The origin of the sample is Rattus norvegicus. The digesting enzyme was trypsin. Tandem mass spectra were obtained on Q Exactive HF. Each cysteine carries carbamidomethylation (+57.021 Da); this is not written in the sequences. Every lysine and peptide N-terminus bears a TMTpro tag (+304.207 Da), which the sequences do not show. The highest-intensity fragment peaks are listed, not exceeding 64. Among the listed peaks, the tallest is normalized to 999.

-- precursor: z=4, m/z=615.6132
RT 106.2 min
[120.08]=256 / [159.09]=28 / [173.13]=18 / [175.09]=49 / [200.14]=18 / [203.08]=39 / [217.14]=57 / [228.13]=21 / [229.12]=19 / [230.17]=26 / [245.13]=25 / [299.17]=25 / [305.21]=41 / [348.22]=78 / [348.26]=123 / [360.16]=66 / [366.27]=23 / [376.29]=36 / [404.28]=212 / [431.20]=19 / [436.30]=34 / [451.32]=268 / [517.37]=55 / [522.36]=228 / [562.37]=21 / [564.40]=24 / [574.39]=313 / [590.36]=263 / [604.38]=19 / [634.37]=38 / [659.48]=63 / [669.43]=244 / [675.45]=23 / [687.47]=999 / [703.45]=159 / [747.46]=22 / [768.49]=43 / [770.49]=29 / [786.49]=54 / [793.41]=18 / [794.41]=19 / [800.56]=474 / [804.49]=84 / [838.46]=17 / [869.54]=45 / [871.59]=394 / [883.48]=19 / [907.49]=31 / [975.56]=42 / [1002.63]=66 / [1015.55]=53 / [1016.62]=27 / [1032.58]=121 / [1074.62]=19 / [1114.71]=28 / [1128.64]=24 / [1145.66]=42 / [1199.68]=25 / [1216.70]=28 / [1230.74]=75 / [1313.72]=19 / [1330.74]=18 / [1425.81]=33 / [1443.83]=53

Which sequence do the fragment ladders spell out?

Neutral precursor mass: 2458.424 Da, from m/z 615.6132 at charge 4+.

y series, C-terminal residue first, counted from water plus a proton (19.018):
y1 451.32: +432.30 = K(+304.21)
y2 522.36: +71.04 = A
y3 669.43: +147.07 = F
y4 768.49: +99.06 = V
y5 869.54: +101.05 = T
Step from the final y ion to the whole peptide (MH+): 1589.89 = a gap, not read here

b series read N-terminus first; origin at a proton (1.007):
b1 404.28: +403.27 = V with the terminal +304.21
b2 590.36: +186.08 = W
b3 703.45: +113.09 = L/I
b4 804.49: +101.04 = T
b6 975.56: +171.07 = possibly G + N (order not shown)
b7 1032.58: +57.02 = G
b8 1145.66: +113.08 = L/I
b9 1216.70: +71.04 = A
b10 1330.74: +114.04 = N
b11 1443.83: +113.09 = L/I

b 1443.83 plus y 869.54 differs from the neutral mass plus two protons by 147.07 = F

Combined: VWLT[171.07]GLANLFTVFAK. These steps give only the mass of each gap. Leu and Ile weigh the same, so both are written L.

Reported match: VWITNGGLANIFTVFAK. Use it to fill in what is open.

NG accounts for the 171.07 gap (calc. 171.064).
Peptide mass: 2458.423 Da (calculated).

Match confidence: almost certain, 99%
Peak assignments:
* 120.08 = imm F
* 159.09 = imm W
* 200.14 = NI-CO internal
* 228.13 = NI internal
* 299.17 = LAN internal
* 305.21 = whole tag
* 376.29 = a1
* 404.28 = b1
* 451.32 = y1
* 522.36 = y2
* 562.37 = a2
* 590.36 = b2
* 669.43 = y3
* 675.45 = a3
* 703.45 = b3
* 768.49 = y4
* 786.49 = b4-H2O
* 804.49 = b4
* 869.54 = y5
* 975.56 = b6
* 1015.55 = b7-NH3
* 1032.58 = b7
* 1128.64 = b8-NH3
* 1145.66 = b8
* 1199.68 = b9-NH3
* 1216.70 = b9
* 1313.72 = b10-NH3
* 1330.74 = b10
* 1425.81 = b11-H2O
* 1443.83 = b11